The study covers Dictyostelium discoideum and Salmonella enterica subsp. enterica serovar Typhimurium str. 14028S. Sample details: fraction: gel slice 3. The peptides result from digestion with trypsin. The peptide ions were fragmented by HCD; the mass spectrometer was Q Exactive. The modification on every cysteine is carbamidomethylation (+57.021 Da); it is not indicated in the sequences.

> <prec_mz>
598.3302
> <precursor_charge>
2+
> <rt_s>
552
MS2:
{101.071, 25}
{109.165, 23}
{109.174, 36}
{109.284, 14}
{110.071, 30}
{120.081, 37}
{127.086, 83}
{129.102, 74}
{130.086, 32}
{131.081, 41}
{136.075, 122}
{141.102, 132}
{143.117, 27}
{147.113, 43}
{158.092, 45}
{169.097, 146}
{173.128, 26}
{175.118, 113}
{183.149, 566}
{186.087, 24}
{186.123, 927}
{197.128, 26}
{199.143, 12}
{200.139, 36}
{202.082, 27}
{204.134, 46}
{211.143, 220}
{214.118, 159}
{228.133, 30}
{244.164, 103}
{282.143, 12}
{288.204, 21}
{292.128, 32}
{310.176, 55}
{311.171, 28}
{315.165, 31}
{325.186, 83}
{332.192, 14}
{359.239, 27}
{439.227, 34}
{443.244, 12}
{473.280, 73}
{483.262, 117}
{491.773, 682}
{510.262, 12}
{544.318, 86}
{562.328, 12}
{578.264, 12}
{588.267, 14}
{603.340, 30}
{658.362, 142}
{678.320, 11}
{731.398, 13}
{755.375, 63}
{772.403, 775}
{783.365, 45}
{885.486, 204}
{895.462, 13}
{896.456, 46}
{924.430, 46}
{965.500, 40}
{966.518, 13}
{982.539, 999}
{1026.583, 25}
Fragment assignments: y1 = 175.118 | y2 = 288.204 | y3 = 359.239 | y4 = 473.280 | y5 = 544.318 | y6 = 658.362 | y7 = 772.403 | y8 = 885.486 | y8²⁺ = 443.244 | y9 = 982.539 | y9²⁺ = 491.773 | b2 = 214.118 | b3 = 311.171 | y1-NH3 = 158.092 | y7-NH3 = 755.375 | y9-NH3²⁺ = 483.262 | a2 = 186.123 | PI-CO internal = 183.149 | NA internal = 186.087 | VP internal = 197.128 | IN-CO internal = 200.139 | PI internal = 211.143 | IN internal = 228.133 | PIN internal = 325.186 | PINN internal = 439.227 | PINNA internal = 510.262
First choice: NVPINNANALR (confidence 0.99)
Modifications: none | Molecular formula: C50H86N18O16 | Theoretical neutral mass: 1194.6469 Da | Matched intensity: 78% | Cleavages seen: 9 of 10 | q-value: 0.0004 | Protein match: Argonaut-like protein (agnA, Q7KWS3) | Position in protein: 592-602 | Order not fixed by the main ion series: N1-V2